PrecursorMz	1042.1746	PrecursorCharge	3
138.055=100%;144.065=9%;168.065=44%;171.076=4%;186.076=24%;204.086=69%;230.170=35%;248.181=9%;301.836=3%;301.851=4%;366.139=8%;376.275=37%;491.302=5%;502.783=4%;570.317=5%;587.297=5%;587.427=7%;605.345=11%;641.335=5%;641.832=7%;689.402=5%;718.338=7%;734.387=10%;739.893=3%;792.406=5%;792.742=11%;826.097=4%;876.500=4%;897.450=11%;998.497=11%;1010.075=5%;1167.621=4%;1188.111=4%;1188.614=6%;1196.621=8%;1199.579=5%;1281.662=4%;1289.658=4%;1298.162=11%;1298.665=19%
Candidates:
* [+229.1629]-K[+229.1629]C[+57.0215]EAGYN[+730.2644]ITYENDK[+229.1629] at M+2 - 0.90
Theoretical neutral mass: 3121.4993 Da
Explained intensity: 84%
Neutral mass: 3123.502 Da (M+2 peak)
Order not shown by the fragments: C2-E3, A4-G5
What each peak is: {"138.055": "HexNAc fragment oxonium", "204.086": "HexNAc oxonium", "168.065": "HexNAc-2H2O oxonium", "376.275": "y1", "230.170": "cleaved tag", "186.076": "HexNAc-H2O oxonium", "1298.665": "Y1(2+)+i", "605.345": "y3", "897.450": "y5", "998.497": "y6", "1298.162": "Y1(2+)", "734.387": "y4", "144.065": "HexNAc fragment oxonium", "1196.621": "Y0(2+)", "366.139": "HexHexNAc oxonium", "641.832": "b7(2+)+i", "587.427": "b1", "491.302": "y2", "641.335": "b7(2+)", "876.500": "b3", "1281.662": "b7", "502.783": "b5(2+)", "1167.621": "b6", "739.893": "b9-17(2+)"}

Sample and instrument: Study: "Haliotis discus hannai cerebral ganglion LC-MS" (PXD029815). In terms of species, the sample is from Haliotis discus hannai. Sample details: run type: fraction series; material: cerebral ganglion; time of day: 00:00 (group D) and 12:00 (group L) mixed in TMT set. Digestion: trypsin. For these measurements the instrument was LTQ FT and fragmentation was done by HCD.